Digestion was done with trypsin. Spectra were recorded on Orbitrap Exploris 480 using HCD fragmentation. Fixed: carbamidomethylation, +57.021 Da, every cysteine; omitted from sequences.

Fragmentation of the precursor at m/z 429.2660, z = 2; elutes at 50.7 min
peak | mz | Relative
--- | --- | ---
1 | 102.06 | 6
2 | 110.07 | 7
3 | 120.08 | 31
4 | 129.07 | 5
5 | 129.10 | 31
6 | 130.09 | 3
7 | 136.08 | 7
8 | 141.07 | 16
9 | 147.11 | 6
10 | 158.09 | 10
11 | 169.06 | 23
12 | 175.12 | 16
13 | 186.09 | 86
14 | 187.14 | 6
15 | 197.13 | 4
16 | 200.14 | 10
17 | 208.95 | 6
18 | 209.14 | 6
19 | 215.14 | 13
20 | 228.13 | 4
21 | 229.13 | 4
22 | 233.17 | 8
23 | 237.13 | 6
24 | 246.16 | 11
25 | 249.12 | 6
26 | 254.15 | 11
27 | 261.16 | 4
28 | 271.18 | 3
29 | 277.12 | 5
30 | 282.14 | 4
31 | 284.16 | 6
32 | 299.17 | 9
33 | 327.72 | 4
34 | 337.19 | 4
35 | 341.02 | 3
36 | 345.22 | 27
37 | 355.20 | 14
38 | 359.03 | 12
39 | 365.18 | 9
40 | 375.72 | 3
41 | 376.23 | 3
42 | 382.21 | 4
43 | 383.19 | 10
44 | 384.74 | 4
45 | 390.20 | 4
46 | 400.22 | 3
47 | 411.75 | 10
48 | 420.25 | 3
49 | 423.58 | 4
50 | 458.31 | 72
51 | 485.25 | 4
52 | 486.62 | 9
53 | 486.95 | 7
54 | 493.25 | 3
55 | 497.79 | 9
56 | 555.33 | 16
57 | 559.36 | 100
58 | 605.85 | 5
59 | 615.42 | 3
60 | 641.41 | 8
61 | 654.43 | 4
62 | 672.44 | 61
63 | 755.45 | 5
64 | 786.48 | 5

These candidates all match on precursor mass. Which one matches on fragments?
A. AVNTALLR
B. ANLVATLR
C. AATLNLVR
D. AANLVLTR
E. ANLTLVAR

Candidate E, ANLTLVAR.

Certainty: very strong
Marked peaks: 175.12 = y1, 246.16 = y2, 345.22 = y3, 458.31 = y4, 559.36 = y5, 672.44 = y6, 786.48 = y7, 186.09 = b2, 299.17 = b3, 400.22 = b4, 229.13 = y2-NH3, 654.43 = y6-H2O, 327.72 = y6-H2O++, 384.74 = y7-H2O++, 169.06 = b2-NH3, 282.14 = b3-NH3, 382.21 = b4-H2O, 383.19 = b4-NH3, 158.09 = a2, 271.18 = a3, 187.14 = internal LT-CO, 197.13 = internal LT-H2O, 200.14 = internal NL-CO, 215.14 = internal LT, 228.13 = internal NL